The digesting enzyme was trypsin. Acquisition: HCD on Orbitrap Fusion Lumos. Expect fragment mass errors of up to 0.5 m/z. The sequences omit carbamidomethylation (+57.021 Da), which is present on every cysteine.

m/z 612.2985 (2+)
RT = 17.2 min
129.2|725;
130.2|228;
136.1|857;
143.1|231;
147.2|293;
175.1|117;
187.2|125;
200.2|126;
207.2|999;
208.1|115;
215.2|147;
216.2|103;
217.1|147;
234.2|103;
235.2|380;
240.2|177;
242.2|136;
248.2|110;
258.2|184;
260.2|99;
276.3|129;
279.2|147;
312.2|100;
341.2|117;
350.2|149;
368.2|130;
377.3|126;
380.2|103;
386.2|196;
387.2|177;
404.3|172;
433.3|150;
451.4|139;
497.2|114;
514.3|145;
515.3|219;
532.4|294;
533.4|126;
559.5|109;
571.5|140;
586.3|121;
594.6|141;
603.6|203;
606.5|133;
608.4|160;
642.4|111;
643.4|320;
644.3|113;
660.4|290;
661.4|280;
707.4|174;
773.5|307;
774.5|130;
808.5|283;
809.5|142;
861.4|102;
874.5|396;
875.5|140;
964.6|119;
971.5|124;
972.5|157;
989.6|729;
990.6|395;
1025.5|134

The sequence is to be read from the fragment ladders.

Precursor: m/z 612.2985; charge: 2+; neutral mass: 1222.582 Da.

y series from the C-terminal end, starting value H2O + H+ (19.018):
y1 147.2: +128.2 = K/Q
y2 276.3: +129.1 = E
y3 404.3: +128.0 = K/Q
y4 532.4: +128.1 = K/Q
y5 660.4: +128.0 = K/Q
y6 773.5: +113.1 = L/I
y7 874.5: +101.0 = T
y8 989.6: +115.1 = D
From the final y ion to the whole peptide (MH+): 234.0 = possibly A + Y, or F + S, or H + P, or M(+15.99) + S

b series, read from the N-terminus, beginning at a proton (1.007):
b2 235.2: +234.2 = possibly A + Y, or F + S, or H + P, or M(+15.99) + S
b3 350.2: +115.0 = D
b4 451.4: +101.2 = T

These singly charged ions give only part of the sequence: [234.2]DTL(K/Q)(K/Q)(K/Q)E(K/Q). Leu and Ile weigh the same, so both are written L.

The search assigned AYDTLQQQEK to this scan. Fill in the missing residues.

- AY: calculated 234.100, observed 234.2
Its calculated mass is 1222.583 Da, and the precursor gives 1222.582.

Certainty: 99%
Matched peaks:
- y1-H2O, 129.2
- immonium Y, 136.1
- y1, 147.2
- a2, 207.2
- b2-H2O, 217.1
- b2, 235.2
- y2-H2O, 258.2
- y2, 276.3
- b3, 350.2
- y3-H2O, 386.2
- y3, 404.3
- b4-H2O, 433.3
- b4, 451.4
- y4-H2O, 514.3
- y4-NH3, 515.3
- y4, 532.4
- y4 iso1, 533.4
- precursor-H2O++, 603.6
- y5-H2O, 642.4
- y5, 660.4
- y6, 773.5
- y6 iso1, 774.5
- y7, 874.5
- y7 iso1, 875.5
- y8-H2O, 971.5
- y8-NH3, 972.5
- y8, 989.6
- y8 iso1, 990.6